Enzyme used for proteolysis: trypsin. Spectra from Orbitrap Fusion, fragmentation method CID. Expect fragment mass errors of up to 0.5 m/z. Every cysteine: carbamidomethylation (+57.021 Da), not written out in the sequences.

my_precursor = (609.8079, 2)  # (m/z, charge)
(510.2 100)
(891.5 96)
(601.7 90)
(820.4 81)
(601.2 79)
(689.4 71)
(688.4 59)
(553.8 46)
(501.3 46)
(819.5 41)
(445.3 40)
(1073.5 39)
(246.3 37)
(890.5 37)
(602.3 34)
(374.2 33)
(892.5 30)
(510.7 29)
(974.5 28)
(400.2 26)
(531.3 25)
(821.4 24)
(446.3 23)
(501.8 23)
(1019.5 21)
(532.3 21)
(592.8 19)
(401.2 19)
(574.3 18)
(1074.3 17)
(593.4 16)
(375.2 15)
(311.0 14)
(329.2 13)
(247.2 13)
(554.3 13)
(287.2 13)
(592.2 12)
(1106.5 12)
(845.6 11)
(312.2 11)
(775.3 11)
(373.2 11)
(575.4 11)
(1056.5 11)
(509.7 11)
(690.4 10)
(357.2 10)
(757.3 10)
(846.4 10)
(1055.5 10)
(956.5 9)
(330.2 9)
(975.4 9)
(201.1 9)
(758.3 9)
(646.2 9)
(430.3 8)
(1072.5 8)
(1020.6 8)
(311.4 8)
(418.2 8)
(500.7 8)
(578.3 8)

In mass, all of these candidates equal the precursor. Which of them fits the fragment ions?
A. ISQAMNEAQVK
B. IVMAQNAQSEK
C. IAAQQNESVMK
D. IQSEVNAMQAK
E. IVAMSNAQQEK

Which one? A, ISQAMNEAQVK. In terms of matched b and y ions, the counts are 16 for A, 2 for B, 4 for C, 5 for D and 4 for E.

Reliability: 0.99
Ion assignments:
m/z 201.1: b2
m/z 246.3: y2
m/z 329.2: b3
m/z 357.2: y3-NH3
m/z 374.2: y3
m/z 400.2: b4
m/z 445.3: y4
m/z 500.7: y9-H2O(2+)
m/z 510.2: y9(2+)
m/z 531.3: b5
m/z 553.8: y10(2+)
m/z 574.3: y5
m/z 601.2: parent-H2O(2+)
m/z 688.4: y6
m/z 757.3: b7-NH3
m/z 819.5: y7
m/z 890.5: y8
m/z 956.5: b9-NH3
m/z 1055.5: b10-NH3
m/z 1072.5: b10